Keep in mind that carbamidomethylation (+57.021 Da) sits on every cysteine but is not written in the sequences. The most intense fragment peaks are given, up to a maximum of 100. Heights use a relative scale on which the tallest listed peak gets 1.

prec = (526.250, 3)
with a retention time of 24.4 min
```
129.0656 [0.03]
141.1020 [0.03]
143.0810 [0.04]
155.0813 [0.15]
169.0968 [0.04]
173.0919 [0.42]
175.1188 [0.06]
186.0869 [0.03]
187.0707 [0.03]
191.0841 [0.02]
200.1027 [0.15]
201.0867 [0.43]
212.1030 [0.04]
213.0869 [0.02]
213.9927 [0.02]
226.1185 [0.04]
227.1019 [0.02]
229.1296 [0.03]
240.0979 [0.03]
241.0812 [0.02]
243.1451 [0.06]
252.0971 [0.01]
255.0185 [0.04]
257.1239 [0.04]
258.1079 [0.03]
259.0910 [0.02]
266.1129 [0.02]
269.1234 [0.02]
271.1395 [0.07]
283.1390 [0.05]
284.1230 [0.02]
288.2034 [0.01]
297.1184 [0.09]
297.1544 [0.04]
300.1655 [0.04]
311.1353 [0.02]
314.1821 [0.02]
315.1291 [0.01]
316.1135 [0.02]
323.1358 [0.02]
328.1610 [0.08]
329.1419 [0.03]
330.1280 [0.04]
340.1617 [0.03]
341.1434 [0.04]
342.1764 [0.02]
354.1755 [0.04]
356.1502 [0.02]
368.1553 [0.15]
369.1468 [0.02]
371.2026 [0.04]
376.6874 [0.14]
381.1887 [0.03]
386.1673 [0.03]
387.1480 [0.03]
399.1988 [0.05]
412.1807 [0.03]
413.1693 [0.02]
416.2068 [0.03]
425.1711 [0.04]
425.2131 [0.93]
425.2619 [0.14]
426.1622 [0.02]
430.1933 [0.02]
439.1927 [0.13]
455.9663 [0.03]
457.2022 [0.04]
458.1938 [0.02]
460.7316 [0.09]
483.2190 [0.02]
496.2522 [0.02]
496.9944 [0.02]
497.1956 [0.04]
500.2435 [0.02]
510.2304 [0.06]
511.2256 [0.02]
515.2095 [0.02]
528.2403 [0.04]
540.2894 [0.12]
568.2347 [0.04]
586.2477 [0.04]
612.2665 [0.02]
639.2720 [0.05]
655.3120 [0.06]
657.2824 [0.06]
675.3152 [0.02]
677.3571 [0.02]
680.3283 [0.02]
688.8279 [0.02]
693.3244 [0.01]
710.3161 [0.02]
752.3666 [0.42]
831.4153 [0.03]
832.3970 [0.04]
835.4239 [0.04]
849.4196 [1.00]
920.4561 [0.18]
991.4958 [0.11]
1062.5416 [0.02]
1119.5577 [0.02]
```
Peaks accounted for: 175.1188 y1 +R | 288.2034 y2 +L | 425.2619 y3 +H | 540.2894 y4 +D | 655.3120 y5 +D | 328.1610 y5 2+ | 752.3666 y6 +P | 376.6874 y6 2+ | 849.4196 y7 +P | 425.2131 y7 2+ | 920.4561 y8 +A | 460.7316 y8 2+ | 991.4958 y9 +A | 496.2522 y9 2+ | 1062.5416 y10 +A | 1119.5577 y11 +G | 688.8279 y14 2+ +EGA | 201.0867 b2 +AE | 330.1280 b3 +E | 387.1480 b4 +G | 515.2095 b6 +AG | 586.2477 b7 +A | 657.2824 b8 +A | 831.4153 y7-H2O | 832.3970 y7-NH3 | 416.2068 y7-H2O 2+ | 497.1956 b6-H2O | 568.2347 b7-H2O | 639.2720 b8-H2O | 710.3161 b9-H2O | 173.0919 a2 | 129.0656 int. GA | 141.1020 int. AP-CO | 143.0810 int. AA | 169.0968 int. AP | 186.0869 int. GAG | 187.0707 int. EG | 200.1027 int. AGA | 213.0869 int. PD | 240.0979 int. EGA-H2O | 241.0812 int. EE-H2O | 257.1239 int. GAGA | 258.1079 int. EGA | 259.0910 int. EE | 271.1395 int. AGAA | 315.1291 int. EGAG | 316.1135 int. EEG
Rank 1: AEEGAGAAAPPDDHLR - 0.99
Modifications: none | Elemental formula: C65H101N21O25 | Monoisotopic mass: 1575.7277 Da | Precursor neutral mass: 1575.728 Da | Order not shown by the fragments: A1-E2

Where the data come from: Taxonomy: Homo sapiens. Tandem mass spectra were obtained by HCD.